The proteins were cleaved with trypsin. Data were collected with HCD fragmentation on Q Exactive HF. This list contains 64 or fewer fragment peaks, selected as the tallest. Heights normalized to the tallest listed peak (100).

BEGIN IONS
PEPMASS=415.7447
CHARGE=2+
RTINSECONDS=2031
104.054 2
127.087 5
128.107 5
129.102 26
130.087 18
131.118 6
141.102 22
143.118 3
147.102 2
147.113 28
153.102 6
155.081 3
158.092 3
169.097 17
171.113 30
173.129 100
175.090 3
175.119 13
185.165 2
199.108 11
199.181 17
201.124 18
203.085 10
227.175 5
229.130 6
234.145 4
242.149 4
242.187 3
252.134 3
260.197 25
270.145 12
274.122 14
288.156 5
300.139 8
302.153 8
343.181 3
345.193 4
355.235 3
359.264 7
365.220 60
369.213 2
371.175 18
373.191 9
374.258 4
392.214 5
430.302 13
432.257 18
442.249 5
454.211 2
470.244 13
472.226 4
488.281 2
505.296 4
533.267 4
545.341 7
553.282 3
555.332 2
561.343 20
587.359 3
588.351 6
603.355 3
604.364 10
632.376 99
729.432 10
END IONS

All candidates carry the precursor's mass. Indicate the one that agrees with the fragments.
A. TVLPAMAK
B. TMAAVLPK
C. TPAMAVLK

C (TPAMAVLK). Per candidate, the matched b and y ions number 4 for A, 3 for B and 11 for C.

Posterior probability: 0.99
Ions assigned: imm M = 104.054 | y1-18 = 129.102 | y1-17 = 130.087 | PA-28 internal = 141.102 | y1 = 147.113 | PA internal = 169.097 | a2 = 171.113 | AM-28 internal = 175.090 | b2 = 199.108 | AM internal = 203.085 | a3 = 242.149 | y2-18 = 242.187 | b3-18 = 252.134 | y2 = 260.197 | b3 = 270.145 | AMA internal = 274.122 | PAM internal = 300.139 | MAV internal = 302.153 | y3 = 359.264 | y7^2 = 365.220 | PAMA internal = 371.175 | AMAV internal = 373.191 | y4 = 430.302 | b5-18 = 454.211 | PAMAV internal = 470.244 | b5 = 472.226 | b6-18 = 553.282 | y5 = 561.343 | y6 = 632.376 | y7 = 729.432